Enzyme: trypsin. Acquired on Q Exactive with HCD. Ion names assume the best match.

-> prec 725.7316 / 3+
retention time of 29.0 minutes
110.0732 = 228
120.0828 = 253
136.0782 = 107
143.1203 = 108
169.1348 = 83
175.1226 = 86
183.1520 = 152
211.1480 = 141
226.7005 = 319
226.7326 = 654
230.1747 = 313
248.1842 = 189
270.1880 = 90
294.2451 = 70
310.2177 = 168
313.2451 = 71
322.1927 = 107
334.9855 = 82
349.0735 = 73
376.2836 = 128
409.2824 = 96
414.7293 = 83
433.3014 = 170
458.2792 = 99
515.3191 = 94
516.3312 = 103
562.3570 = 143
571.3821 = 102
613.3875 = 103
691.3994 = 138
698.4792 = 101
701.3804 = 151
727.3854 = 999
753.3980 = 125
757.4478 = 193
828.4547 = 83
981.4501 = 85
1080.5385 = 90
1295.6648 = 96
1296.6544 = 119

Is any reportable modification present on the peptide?
Yes. Modification list: a TMT 6/10/11-plex tag on the N-terminus and a TMT 6/10/11-plex tag on K15.

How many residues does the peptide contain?
It contains 15 residues.

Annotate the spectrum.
{"376.2836": "y1 +K[+229.1629]", "433.3014": "y2 +G", "562.3570": "y3 +E", "691.3994": "y4 +E", "828.4547": "y5 +H", "414.7293": "y5(2+)", "458.2792": "b2 +[+229.1629]-EV", "571.3821": "b3 +L", "757.4478": "b5 +AD", "701.3804": "y10-17(2+)", "110.0732": "immonium H", "120.0828": "immonium F", "230.1747": "intact tag"}

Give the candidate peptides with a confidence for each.
[+229.1629]-EVLADFNSIEHEEGK[+229.1629] - confident, 99%

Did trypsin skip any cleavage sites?
None were missed.

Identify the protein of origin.
Galactolipid galactosyltransferase SFR2, chloroplastic (SFR2, Q93Y07), residues 46 to 60 (not unique: other genes encoding it, 1).

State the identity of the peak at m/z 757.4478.
The signal at m/z 757.4478 corresponds to b5, namely the first 5 residues (EVLAD), charge 1+.

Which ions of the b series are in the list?
b2, b3 and b5.